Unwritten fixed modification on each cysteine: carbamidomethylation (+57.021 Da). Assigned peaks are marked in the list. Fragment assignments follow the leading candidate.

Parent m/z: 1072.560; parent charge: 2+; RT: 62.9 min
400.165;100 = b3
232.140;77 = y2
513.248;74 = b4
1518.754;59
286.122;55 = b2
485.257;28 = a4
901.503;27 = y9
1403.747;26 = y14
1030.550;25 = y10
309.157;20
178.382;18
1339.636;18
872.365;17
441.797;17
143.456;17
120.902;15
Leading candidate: [Delta:H(2)C(2)]-VCNLIDSGTKEGASILLDGR [tentative, 40%]; another sequence or form [tentative, 60%]
Measured neutral mass: 2143.105 Da

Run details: Species sampled: Homo sapiens. Sample details: run type: fraction series; material: kidney cortex biopsy, pooled; fraction: gel slice 13. The proteins underwent trypsin digestion. The spectra were recorded on Q Exactive HF.